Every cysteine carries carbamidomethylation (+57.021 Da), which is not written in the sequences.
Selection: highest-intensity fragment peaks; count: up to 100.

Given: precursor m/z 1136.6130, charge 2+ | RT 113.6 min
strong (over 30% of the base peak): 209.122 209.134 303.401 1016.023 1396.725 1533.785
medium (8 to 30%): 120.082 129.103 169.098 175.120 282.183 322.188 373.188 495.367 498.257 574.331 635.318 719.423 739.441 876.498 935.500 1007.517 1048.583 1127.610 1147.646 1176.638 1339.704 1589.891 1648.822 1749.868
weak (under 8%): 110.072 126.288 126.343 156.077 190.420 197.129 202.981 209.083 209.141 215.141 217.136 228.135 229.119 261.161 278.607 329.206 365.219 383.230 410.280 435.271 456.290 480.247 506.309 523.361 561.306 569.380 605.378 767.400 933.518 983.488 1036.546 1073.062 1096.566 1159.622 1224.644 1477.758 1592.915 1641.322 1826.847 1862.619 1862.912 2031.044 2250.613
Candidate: KLPAITDHGYQLSENVAIFR
ID confidence: confident
Mods: none
Formula: C103H162N28O30
Monoisotopic mass: 2271.2012 Da
Precursor mass error: +4.5 ppm
Bond coverage: 16 of 19
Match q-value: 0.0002
Neutral mass: 2271.211 Da
Stretches of unproven order: K1-L2, P3-A4, S13-E14
Fragment annotation:
* 1016.023 = y18^2+
* 1396.725 = y12
* 1533.785 = y13
* 739.441 = b7
* 282.183 = int. LPA
* 1749.868 = y15
* 175.120 = y1
* 935.500 = y8
* 498.257 = int. PAITD
* 1048.583 = y9
* 635.318 = int. PAITDH
* 169.098 = int. PA
* 876.498 = b8
* 1339.704 = y11
* 1007.517 = y18-17^2+
* 1176.638 = y10
* 1648.822 = y14
* 719.423 = y6
* 120.082 = imm. F
* 495.367 = a5
* 322.188 = y2
* 1127.610 = precursor-18^2+
* 523.361 = b5
* 506.309 = y4
* 767.400 = y13^2+
* 1096.566 = b10
* 1159.622 = y10-17
* 933.518 = b9
* 435.271 = y3
* 383.230 = int. PAIT
* 110.072 = imm. H
* 2031.044 = y18
* 215.141 = int. IT
* 605.378 = y5
* 261.161 = int. IF
* 197.129 = int. IT-18
* 410.280 = b4
* 1224.644 = b11

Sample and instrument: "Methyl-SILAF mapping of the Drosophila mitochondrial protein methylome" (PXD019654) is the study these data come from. Organism of origin: Drosophila melanogaster. Digest: trypsin. How were the ions fragmented? By HCD.